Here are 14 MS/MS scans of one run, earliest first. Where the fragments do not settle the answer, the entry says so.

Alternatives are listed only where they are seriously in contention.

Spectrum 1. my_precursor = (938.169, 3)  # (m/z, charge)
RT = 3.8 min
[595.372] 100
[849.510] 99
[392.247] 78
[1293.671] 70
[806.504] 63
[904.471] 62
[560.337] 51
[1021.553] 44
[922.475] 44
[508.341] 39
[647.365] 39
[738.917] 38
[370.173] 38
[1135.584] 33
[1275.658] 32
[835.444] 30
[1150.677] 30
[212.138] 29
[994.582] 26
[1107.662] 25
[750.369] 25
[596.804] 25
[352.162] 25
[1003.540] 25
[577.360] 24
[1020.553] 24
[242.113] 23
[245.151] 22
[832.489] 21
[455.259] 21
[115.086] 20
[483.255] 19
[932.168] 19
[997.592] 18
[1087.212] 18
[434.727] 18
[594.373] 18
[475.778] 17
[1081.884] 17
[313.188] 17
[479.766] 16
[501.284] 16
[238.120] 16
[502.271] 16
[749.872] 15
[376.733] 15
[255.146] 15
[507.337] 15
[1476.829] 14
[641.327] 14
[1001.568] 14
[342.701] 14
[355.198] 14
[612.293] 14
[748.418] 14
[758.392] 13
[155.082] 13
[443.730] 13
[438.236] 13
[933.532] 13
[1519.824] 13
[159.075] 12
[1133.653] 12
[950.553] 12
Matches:
* [TMTpro]-SPASTSSVNGTPGSQLSTPR[Deamidated]SGK[TMTpro], 0.90
Chemical formula: C105[13C]14H200N30[15N]4O43; Intensity explained: 63%; Order taken from the database: P2-A3, G10-T11, P12-Q15, L16-S17, G22-K23
Matched peaks: internal PG 155.08 | internal AS 159.08 | internal PGS 242.11 | internal PR[Deamidated] 255.15 | internal NGTP 370.17 | y4^2+ 376.73 | b1 392.25 | y6^2+ 475.78 | internal PGSQL 483.26 | y2 508.34 | b3 560.34 | y3-18 577.36 | y3 595.37 | b4 647.37 | b5 748.42 | y5-17 832.49 | b6 835.44 | y5 849.51 | b7-18 904.47 | b7 922.48 | prec-18^3+ 932.17 | y6-17 933.53 | y6 950.55 | b8-18 1003.54 | y7-17 1020.55 | b8 1021.55 | y8-17 1133.65 | b9 1135.58 | y8 1150.68 | b11-18 1275.66 | b11 1293.67 | y12 1519.82

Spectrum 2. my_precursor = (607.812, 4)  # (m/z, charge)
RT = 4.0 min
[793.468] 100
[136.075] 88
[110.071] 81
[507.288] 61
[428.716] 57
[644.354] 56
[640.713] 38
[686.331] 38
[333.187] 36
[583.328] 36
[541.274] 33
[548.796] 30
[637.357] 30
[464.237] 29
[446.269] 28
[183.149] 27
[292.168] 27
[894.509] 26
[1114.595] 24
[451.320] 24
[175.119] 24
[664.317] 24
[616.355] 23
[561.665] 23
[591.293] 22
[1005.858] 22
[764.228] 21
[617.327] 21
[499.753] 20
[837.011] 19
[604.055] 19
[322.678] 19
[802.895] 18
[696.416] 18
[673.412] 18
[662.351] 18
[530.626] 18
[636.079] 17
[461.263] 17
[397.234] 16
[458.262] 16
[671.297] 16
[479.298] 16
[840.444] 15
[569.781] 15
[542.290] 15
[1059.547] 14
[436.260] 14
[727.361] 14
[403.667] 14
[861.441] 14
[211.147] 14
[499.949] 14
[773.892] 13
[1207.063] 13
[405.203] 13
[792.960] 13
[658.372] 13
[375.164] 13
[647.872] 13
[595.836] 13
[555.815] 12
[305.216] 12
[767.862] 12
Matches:
* [TMTpro]-MAHPDAATTNGYTPLHISAR, 0.99
Chemical formula: C99[13C]7H167N29[15N]2O32S; Intensity explained: 57%; Order taken from the database: P4-D5, T8-N10, S18-A19
Matched peaks: immonium H 110.07 | immonium Y 136.08 | y1 175.12 | y5^2+ 292.17 | b3^2+ 322.68 | y3 333.19 | y7^2+ 397.23 | b5^2+ 428.72 | b1 436.26 | y4 446.27 | b6^2+ 464.24 | a2 479.30 | b7^2+ 499.75 | b2 507.29 | b8-18^2+ 541.27 | y10-18^2+ 548.80 | y5 583.33 | a3 616.36 | b3 644.35 | b11^2+ 686.33 | y6 696.42 | b12^2+ 767.86 | y7 793.47 | y8 894.51 | y10 1114.60

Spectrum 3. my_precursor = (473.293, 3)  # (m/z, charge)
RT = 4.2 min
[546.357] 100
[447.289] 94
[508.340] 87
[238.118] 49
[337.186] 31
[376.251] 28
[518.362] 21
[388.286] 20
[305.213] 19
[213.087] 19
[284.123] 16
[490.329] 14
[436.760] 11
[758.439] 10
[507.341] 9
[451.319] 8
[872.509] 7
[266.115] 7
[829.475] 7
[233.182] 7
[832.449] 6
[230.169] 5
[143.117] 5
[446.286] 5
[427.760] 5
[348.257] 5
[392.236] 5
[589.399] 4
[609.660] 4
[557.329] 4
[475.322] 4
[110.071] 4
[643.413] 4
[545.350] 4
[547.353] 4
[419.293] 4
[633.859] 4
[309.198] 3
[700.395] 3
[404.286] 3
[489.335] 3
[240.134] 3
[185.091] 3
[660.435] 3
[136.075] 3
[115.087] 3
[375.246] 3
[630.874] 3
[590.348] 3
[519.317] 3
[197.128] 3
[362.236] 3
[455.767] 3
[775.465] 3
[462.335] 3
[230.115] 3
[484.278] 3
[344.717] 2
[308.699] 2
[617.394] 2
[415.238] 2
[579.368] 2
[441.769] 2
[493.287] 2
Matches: no peptide assigned

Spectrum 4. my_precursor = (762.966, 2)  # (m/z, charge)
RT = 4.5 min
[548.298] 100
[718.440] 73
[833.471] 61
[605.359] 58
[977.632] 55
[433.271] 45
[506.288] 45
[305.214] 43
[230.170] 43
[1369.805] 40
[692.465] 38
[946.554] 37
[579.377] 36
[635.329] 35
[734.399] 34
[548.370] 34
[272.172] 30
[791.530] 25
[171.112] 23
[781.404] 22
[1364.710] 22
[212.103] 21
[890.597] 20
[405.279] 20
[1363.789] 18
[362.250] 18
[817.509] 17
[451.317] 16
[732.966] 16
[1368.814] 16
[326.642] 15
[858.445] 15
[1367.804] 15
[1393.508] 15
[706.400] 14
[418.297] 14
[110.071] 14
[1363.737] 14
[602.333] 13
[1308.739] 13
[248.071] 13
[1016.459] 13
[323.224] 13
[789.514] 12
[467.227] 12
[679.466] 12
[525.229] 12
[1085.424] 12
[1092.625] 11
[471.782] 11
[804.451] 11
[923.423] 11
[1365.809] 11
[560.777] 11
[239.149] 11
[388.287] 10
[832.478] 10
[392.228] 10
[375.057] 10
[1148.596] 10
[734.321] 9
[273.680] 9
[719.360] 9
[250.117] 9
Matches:
* [TMTpro]-QN[Deamidated]SVVLQK[TMTpro], 0.99
Chemical formula: C55[13C]14H119N13[15N]4O20; Intensity explained: 40%; Order taken from the database: none
Matched peaks: intact tag 305.21 | a1 405.28 | b1 433.27 | y1 451.32 | b2 548.30 | y2 579.38 | b3 635.33 | y3 692.47 | a4 706.40 | b4 734.40 | y4 791.53 | b5 833.47 | y5 890.60 | b6 946.55 | y6 977.63

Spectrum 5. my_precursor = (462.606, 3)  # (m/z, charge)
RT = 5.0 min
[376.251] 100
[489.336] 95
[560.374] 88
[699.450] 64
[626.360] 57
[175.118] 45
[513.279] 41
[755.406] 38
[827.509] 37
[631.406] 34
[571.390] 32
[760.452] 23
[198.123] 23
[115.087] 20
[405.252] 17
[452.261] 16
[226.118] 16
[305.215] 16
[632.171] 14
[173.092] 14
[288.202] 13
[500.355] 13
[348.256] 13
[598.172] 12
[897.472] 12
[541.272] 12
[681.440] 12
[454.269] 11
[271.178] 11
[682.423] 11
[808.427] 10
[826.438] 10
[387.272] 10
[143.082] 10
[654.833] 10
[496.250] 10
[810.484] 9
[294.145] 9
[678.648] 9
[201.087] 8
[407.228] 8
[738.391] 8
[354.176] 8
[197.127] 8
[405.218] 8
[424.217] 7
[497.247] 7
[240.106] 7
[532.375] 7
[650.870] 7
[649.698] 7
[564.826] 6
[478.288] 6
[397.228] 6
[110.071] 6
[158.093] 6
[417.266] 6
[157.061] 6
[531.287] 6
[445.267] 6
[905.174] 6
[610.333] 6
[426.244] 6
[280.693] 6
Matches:
* [TMTpro]-ALAAELN[Ammonia-loss]QLR, 0.45
* [TMTpro]-ALAAELNQ[Ammonia-loss]LR, 0.25
Too few site-determining ions to place the modification firmly.
Matched peaks (top candidate): internal AA-28 115.09 | internal AA 143.08 | y1-17 158.09 | internal AE-28 173.09 | y1 175.12 | internal AE 201.09 | y2-17 271.18 | y2 288.20 | intact tag 305.22 | a1 348.26 | b1 376.25 | b2 489.34 | y4-17 496.25 | y4 513.28 | a3 532.38 | b3 560.37 | y5 626.36 | b4 631.41 | y6 755.41 | b5 760.45 | y7-18 808.43 | y7 826.44 | y8 897.47

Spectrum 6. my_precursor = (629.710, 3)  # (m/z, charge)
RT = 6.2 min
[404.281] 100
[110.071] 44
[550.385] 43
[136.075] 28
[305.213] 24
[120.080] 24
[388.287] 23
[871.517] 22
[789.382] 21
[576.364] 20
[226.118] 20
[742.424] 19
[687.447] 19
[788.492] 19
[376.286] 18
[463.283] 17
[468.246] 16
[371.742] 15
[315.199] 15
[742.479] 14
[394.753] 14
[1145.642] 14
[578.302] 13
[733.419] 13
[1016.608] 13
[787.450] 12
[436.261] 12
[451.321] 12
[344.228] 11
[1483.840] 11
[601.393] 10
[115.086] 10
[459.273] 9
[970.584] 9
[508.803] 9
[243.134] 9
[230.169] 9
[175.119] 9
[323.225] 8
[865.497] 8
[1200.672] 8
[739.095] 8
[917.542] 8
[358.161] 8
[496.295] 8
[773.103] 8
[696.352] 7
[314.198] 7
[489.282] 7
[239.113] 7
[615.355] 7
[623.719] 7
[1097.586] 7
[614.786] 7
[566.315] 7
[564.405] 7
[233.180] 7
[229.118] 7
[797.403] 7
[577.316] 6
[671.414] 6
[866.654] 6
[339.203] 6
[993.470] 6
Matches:
* [TMTpro]-VPQIEVETHK[TMTpro]V, 0.99
Chemical formula: C73[13C]14H145N17[15N]4O24; Intensity explained: 60%; Order taken from the database: P2-I4, K10-V11
Matched peaks: immonium H 110.07 | internal PQ 226.12 | internal EV 229.12 | internal TH 239.11 | internal IE 243.13 | intact tag 305.21 | internal PQI 339.20 | y3^2+ 344.23 | internal EVE 358.16 | a1 376.29 | y4^2+ 394.75 | b1 404.28 | y5^2+ 459.27 | internal PQIE 468.25 | y6^2+ 508.80 | y2 550.39 | a3 601.39 | prec-18^3+ 623.72 | internal THK[TMTpro] 671.41 | y3 687.45 | internal PQIEVE 696.35 | y10-18^2+ 733.42 | y10^2+ 742.42 | b4 742.48 | y4 788.49 | b5 871.52 | y5 917.54 | b6 970.58 | y6 1016.61 | y7 1145.64 | b8 1200.67 | y10 1483.84

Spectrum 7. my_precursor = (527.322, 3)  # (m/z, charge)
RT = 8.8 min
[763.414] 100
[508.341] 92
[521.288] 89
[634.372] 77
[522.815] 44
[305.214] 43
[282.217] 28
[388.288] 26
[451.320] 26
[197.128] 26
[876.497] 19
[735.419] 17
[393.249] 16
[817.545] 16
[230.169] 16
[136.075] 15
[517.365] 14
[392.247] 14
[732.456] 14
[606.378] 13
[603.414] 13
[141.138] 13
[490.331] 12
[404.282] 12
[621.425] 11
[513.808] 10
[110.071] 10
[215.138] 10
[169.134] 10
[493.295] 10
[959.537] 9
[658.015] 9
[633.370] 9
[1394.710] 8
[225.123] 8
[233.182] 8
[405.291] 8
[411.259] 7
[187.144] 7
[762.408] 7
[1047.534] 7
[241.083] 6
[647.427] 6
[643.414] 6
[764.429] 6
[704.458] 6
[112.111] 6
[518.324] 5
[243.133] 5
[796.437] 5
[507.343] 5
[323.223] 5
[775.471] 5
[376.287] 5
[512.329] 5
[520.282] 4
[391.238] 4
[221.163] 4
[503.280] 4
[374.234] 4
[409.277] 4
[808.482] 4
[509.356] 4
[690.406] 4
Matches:
* [TMTpro]-SELELT[Dehydrated]LGK[TMTpro], 0.85
Chemical formula: C59[13C]14H124N12[15N]4O21; Intensity explained: 62%; Order taken from the database: none
Matched peaks: internal LT[Dehydrated]-28 169.13 | internal LT[Dehydrated] 197.13 | internal EL-28 215.14 | internal EL-18 225.12 | internal EL 243.13 | intact tag 305.21 | b1 392.25 | y5^2+ 409.28 | y1 451.32 | y2-18 490.33 | a2 493.30 | b2-18 503.28 | y2 508.34 | b2 521.29 | y3-18 603.41 | a3 606.38 | y3 621.43 | b3 634.37 | y4 704.46 | a4 735.42 | b4 763.41 | y5 817.55 | b5 876.50 | b6 959.54

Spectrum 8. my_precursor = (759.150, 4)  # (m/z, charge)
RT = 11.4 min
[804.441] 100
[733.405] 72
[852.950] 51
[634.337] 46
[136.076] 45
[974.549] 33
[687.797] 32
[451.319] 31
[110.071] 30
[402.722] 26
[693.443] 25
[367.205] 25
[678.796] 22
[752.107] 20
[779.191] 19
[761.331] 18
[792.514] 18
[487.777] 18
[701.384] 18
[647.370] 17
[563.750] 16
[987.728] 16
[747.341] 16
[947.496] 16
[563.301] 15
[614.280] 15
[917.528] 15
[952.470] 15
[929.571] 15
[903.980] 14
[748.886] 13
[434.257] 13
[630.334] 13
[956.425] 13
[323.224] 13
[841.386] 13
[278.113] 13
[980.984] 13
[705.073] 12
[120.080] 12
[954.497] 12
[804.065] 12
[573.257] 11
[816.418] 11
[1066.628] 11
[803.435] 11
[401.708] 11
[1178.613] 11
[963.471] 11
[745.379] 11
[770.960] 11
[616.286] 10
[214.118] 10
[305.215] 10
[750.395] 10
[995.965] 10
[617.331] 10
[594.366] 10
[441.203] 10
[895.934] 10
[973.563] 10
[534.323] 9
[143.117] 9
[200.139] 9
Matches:
* [TMTpro]-EEAVALGVGLC[Carbamidomethyl]NN[Deamidated]GFMHHVLEK[TMTpro], 0.85
* [TMTpro]-EEAVALGVGLC[Carbamidomethyl]N[Deamidated]NGFMHHVLEK[TMTpro], 0.10
Too few site-determining ions to place the modification firmly.
Chemical formula: C121[13C]14H215N31[15N]4O39S2; Intensity explained: 44%; Order taken from the database: C11-N13, G14-M16, L20-E21
Matched peaks (top candidate): immonium H 110.07 | immonium F 120.08 | internal GVG 214.12 | intact tag 305.22 | b1 434.26 | y1 451.32 | b2 563.30 | b3 634.34 | y3 693.44 | y9^2+ 701.38 | b4 733.41 | y10-17^2+ 750.40 | y4 792.51 | b5 804.44 | y12^2+ 895.93 | b6 917.53 | y5 929.57 | y13^2+ 952.47 | b7 974.55 | y14^2+ 980.98 | y6 1066.63

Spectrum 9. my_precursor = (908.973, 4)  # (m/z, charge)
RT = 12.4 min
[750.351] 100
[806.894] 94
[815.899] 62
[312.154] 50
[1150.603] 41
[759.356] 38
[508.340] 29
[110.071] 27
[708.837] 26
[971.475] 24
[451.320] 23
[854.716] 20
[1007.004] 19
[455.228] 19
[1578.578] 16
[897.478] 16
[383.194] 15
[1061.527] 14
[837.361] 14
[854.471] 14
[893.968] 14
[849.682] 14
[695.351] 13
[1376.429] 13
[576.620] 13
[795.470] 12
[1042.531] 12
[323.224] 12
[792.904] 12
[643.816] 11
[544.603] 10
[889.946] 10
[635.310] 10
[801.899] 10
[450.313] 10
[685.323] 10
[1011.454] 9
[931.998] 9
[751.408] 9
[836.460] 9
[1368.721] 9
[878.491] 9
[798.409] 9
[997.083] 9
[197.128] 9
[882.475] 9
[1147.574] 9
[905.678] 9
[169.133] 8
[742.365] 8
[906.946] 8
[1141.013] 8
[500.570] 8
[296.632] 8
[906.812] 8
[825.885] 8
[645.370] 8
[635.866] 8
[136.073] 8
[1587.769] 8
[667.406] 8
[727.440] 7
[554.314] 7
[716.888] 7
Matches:
* [TMTpro]-ESGGHHYVNMTLPVDAVISVAPEETWGK[TMTpro] at M+1, 0.90
Chemical formula: C150[13C]14H253N37[15N]4O49S; Intensity explained: 57%; Order taken from the database: E1-H6, Y7-M10, V14-D15, V17-A21, P22-E24, T25-W26
Matched peaks: immonium H 110.07 | internal PV-28 169.13 | internal PV 197.13 | internal PVD 312.15 | internal PVDA 383.19 | y1 451.32 | b6^2+ 455.23 | y2 508.34 | b13^3+ 576.62 | b10^2+ 708.84 | b11-18^2+ 750.35 | b11^2+ 759.36 | y4 795.47 | b12-18^2+ 806.89 | b12^2+ 815.90 | b15^2+ 971.48 | b16^2+ 1007.00 | b19-18^2+ 1147.57 | y7 1150.60

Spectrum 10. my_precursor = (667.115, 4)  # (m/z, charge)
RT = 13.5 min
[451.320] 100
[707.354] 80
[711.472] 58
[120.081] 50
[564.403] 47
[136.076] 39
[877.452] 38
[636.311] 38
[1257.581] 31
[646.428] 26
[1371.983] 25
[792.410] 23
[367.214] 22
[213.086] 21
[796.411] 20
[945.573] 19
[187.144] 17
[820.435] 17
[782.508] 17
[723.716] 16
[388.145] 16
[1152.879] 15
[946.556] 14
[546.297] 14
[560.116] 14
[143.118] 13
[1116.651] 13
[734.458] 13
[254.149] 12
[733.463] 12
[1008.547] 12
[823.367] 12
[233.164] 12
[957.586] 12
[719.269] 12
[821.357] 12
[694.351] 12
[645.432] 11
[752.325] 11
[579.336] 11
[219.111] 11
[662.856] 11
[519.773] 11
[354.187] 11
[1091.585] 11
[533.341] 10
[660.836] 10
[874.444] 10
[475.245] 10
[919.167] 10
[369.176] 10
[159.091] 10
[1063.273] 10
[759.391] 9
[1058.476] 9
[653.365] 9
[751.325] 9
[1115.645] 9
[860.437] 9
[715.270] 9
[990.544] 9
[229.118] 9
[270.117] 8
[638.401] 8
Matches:
* [TMTpro]-SEDALGLTITDNGAGYAFIK[TMTpro] at M+1, 0.99
Chemical formula: C107[13C]14H192N24[15N]4O38; Intensity explained: 46%; Order taken from the database: S1-D3, I9-G15
Matched peaks: immonium F 120.08 | immonium Y 136.08 | internal AF 219.11 | internal TDNG 388.15 | y1 451.32 | y2 564.40 | b3 636.31 | b4 707.35 | y3 711.47 | y4 782.51 | b5 820.44 | b6 877.45 | y5 945.57 | b7 990.54 | b8 1091.59

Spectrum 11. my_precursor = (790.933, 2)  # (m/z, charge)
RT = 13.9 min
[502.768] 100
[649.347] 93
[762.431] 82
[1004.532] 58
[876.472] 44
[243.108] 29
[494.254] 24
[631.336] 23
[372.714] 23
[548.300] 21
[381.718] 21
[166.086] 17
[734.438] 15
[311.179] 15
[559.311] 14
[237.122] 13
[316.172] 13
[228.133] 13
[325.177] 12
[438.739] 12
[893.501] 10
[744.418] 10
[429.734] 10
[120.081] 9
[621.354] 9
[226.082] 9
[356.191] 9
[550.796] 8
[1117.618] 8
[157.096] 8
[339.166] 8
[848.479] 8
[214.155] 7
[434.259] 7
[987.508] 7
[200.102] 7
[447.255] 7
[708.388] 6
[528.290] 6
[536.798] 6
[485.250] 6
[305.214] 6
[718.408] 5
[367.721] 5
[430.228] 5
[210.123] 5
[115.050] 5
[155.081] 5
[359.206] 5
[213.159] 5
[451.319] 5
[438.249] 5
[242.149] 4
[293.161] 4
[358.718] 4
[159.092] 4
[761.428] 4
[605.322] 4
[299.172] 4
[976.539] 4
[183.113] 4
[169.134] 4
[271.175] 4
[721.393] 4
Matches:
* [TMTpro]-ENTLNQLVGAAF, 0.99
Chemical formula: C64[13C]7H114N16[15N]2O22; Intensity explained: 57%; Order taken from the database: V8-A10
Matched peaks: immonium F 120.08 | internal VG 157.10 | y1 166.09 | internal GAA 200.10 | internal LV 213.16 | internal QL-28 214.16 | internal LN 228.13 | y2 237.12 | internal QL 242.15 | internal NQ 243.11 | internal VGAA 299.17 | intact tag 305.21 | internal LNQ 356.19 | b1 434.26 | b2 548.30 | a3 621.35 | b3-18 631.34 | b3 649.35 | a4 734.44 | b4-18 744.42 | b4 762.43 | a5 848.48 | b5 876.47 | a6 976.54 | b6-17 987.51 | b6 1004.53 | b7 1117.62

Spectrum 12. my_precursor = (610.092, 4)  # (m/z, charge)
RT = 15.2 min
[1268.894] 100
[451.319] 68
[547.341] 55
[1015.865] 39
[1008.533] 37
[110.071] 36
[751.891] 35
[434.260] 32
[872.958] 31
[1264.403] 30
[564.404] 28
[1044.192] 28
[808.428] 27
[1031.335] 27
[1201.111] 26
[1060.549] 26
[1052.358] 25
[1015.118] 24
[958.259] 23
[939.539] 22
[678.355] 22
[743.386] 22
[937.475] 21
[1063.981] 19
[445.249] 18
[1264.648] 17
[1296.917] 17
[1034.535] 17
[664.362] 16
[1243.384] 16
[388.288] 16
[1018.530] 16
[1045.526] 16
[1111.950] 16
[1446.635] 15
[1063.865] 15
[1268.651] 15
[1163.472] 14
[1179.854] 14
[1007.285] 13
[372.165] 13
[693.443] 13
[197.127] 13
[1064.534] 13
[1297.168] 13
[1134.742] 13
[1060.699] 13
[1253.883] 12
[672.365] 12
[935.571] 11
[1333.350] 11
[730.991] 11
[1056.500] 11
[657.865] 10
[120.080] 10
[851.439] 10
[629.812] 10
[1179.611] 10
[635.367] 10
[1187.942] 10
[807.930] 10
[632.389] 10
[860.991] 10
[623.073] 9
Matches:
* [TMTpro]-ELINN[Deamidated]ELSHFLEEIK[TMTpro], 0.60
* [TMTpro]-ELIN[Deamidated]NELSHFLEEIK[TMTpro], 0.35
Too few site-determining ions to place the modification firmly.
Matched peaks (top candidate): immonium H 110.07 | immonium F 120.08 | internal SHF 372.17 | b1 434.26 | y1 451.32 | b2 547.34 | y2 564.40 | b9^2+ 678.36 | y3 693.44 | b10-17^2+ 743.39 | b10^2+ 751.89 | b11^2+ 808.43 | b12^2+ 872.96 | y5 935.57 | b13^2+ 937.48 | b6 1018.53

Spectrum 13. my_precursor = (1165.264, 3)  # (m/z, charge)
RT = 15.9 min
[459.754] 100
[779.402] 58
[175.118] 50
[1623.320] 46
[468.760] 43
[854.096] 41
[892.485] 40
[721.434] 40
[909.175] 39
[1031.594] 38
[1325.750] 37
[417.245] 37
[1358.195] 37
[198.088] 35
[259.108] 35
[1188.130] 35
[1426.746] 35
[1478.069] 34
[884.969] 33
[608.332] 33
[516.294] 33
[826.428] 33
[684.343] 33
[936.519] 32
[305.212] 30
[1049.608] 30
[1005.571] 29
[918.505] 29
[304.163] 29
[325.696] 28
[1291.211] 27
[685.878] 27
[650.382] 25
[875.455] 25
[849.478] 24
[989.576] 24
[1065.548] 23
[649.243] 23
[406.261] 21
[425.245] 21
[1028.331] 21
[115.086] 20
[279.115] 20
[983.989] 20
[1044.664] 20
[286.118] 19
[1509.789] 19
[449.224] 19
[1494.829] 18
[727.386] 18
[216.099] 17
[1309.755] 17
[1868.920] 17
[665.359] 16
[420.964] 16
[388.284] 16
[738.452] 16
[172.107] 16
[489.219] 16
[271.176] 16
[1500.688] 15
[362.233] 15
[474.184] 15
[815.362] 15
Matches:
* [TMTpro]-TLMAQSIYGGRVDN[Deamidated]EFDQRLLNTFLER at M+2, 0.60
* [TMTpro]-TLMAQSIYGGRVDNEFDQ[Deamidated]RLLNTFLER at M+2, 0.20
* [TMTpro]-TLMAQSIYGGRVDNEFDQRLLNTFLER at M+3, 0.05
The extra dalton could be deamidation or an isotope peak.
Matched peaks (top candidate): y1 175.12 | y2 304.16 | intact tag 305.21 | b1 406.26 | y3 417.25 | b3 650.38 | y5 665.36 | b4 721.43 | y6 779.40 | b5 849.48 | y7-17 875.46 | y7 892.49 | b6-18 918.51 | b6 936.52 | y8 1005.57 | b7-18 1031.59 | b7 1049.61

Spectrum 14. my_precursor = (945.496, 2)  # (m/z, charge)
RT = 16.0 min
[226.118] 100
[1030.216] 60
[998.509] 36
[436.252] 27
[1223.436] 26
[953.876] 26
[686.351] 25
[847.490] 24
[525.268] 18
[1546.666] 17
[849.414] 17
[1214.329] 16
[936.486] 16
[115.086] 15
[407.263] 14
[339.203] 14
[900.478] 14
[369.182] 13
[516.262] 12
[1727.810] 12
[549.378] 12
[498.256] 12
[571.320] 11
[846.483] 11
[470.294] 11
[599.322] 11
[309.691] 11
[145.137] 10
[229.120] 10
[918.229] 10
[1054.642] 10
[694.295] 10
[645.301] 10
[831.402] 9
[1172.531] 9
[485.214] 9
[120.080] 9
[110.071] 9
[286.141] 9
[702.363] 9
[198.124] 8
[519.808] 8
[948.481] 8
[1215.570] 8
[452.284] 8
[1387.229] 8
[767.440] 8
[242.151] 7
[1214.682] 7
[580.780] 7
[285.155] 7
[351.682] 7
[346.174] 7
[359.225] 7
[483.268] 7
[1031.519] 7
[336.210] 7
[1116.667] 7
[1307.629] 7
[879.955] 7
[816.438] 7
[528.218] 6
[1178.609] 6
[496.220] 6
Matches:
* [TMTpro]-MYSYVTEELPQLI, 0.99
Chemical formula: C81[13C]7H137N15[15N]2O26S; Intensity explained: 18%; Order taken from the database: T6-E8, P10-I13
Matched peaks: b1 436.25 | y4-18 452.28 | y4 470.29 | a2 571.32 | b2 599.32 | b3 686.35 | b4-18 831.40 | b4 849.41 | prec-18^2+ 936.49 | b5 948.48 | b6-18 1031.52 | b8 1307.63

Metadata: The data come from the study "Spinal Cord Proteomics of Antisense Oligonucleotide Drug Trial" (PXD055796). In terms of species, the sample is from Homo sapiens. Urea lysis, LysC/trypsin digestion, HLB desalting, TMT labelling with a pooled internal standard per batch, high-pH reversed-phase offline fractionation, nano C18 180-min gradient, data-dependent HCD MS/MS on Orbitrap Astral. Sample details: run type: fraction series; material: spinal cord tissue; extract: high-pH reversed-phase peptide fraction; fraction: 86. Protein digestion was performed with trypsin. Mass spectrometer: Orbitrap Astral. Fragmentation method: HCD.